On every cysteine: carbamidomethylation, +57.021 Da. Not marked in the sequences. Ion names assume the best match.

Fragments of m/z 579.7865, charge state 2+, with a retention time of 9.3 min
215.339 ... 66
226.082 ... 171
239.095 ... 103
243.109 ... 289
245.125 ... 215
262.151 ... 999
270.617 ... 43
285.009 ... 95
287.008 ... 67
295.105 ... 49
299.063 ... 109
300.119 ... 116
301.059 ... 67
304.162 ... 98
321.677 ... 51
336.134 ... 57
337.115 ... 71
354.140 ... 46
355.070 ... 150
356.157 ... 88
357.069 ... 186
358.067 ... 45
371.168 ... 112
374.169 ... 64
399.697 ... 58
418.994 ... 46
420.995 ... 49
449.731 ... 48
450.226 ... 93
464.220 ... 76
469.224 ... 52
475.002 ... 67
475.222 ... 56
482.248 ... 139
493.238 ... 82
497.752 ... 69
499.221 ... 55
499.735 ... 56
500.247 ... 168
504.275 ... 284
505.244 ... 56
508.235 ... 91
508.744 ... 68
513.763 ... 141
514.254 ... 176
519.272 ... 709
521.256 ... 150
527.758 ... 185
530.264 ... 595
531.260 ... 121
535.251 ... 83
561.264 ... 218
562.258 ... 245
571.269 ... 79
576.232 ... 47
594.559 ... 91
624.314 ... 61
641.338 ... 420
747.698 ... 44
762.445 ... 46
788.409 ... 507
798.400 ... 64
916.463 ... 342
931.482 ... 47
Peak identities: {"304.162": "y2", "504.275": "y3", "641.338": "y4", "788.409": "y5", "916.463": "y6", "243.109": "b2", "371.168": "b3", "624.314": "y4-NH3", "449.731": "y6-H2O++", "450.226": "y6-NH3++", "513.763": "y7-H2O++", "514.254": "y7-NH3++", "226.082": "b2-NH3", "354.140": "b3-NH3", "571.269": "precursor-NH3++"}
Plausible peptides:
- NQQFHK[Lactyl]ER 75%

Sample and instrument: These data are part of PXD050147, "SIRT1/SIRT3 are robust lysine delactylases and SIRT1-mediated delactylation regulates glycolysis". Organism(s): Homo sapiens. Sample conditions: strain: HepG2; material: cells; health: hepatoblastoma; genotype: wild type; extract: lysine lactylation peptide enrichment (pan anti-Kla). Digestion enzyme: trypsin. The spectra come from Q Exactive HF, and fragmentation was by HCD.